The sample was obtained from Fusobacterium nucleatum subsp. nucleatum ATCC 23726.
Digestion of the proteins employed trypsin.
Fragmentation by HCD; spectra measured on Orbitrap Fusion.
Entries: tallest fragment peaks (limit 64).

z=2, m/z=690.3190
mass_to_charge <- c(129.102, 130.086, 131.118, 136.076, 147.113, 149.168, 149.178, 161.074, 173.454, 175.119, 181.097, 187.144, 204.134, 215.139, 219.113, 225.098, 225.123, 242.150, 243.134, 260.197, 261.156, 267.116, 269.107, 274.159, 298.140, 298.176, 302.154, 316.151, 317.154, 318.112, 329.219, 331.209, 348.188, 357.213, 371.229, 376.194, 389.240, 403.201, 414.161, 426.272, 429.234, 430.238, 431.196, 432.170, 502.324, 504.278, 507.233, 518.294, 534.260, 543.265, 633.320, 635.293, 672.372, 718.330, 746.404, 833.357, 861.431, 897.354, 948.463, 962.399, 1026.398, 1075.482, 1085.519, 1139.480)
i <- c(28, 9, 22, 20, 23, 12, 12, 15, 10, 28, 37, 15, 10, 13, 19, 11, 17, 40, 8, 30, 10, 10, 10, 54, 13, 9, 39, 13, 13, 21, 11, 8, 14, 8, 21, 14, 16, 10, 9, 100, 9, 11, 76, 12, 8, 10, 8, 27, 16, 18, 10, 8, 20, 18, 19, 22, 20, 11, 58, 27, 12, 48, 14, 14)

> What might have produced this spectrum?
YMHSDIDTLER
Est. probability: 99%

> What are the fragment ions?
y8 = 948.463 | y1 = 175.119 | y4 = 518.294 | immonium Y = 136.076 | y7 = 861.431 | y6 = 746.404 | y9++ = 543.265 | y9-H2O++ = 534.260 | y9 = 1085.519 | SDI internal = 316.151 | SDI-H2O internal = 298.140 | b3 = 432.170 | a2 = 267.116 | y5 = 633.320 | b3-H2O = 414.161
Likely also present: LQLEDM[Oxidation]QMSNR/2 at m/z 690.82, with b2 = 242.150 | y3 = 376.194 | y4 = 507.233 | y5 = 635.293 | y7 = 897.354 | y8 = 1026.398 | y9 = 1139.480